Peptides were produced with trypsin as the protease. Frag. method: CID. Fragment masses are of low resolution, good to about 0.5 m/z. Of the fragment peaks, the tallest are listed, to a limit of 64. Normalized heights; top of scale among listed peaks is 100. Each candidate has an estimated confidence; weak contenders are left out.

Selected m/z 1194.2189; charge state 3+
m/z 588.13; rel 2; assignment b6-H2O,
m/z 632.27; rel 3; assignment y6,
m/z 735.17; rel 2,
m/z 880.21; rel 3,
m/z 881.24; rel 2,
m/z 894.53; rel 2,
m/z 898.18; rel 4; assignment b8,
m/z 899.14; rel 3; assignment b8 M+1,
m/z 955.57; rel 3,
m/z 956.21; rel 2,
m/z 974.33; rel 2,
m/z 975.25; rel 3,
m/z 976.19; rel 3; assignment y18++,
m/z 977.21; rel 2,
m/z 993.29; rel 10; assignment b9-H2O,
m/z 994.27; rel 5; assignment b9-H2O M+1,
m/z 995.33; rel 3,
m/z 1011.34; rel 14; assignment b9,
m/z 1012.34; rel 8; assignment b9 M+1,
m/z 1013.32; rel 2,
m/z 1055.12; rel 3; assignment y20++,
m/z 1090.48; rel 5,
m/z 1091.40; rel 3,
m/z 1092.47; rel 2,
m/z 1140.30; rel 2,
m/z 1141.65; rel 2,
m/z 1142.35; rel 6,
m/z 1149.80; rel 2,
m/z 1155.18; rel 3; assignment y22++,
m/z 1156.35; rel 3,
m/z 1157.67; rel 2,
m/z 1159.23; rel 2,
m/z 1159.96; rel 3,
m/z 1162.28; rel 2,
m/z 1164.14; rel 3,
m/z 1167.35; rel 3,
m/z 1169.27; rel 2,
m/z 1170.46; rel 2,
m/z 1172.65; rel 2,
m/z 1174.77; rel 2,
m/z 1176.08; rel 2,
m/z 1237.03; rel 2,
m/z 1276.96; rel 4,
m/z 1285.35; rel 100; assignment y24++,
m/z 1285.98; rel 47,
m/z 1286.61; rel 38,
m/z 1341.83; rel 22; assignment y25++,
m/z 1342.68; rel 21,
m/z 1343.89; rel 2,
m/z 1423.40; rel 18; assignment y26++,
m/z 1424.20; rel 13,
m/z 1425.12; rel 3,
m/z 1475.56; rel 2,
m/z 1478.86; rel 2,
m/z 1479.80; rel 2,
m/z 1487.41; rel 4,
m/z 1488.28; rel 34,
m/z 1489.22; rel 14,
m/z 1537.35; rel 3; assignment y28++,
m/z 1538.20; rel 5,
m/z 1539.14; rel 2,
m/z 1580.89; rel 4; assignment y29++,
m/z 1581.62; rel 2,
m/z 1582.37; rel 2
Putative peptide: DGSC(+57.02)SVEYIPYEAGTYSLNVTYGGHQVPGSPFK as its M+1 isotope
Confidence in the match: 90%
Next best: none close
Mods: carbamidomethylation on C4 | Molecular formula: C160H231N39O53S | Intensity explained: 43% | Bonds covered: 9 of 32 | Order taken from the database: D1-C4, V6-E7, P10-Y11, E12-A13, G14-T15, Y16-V27, P28-K33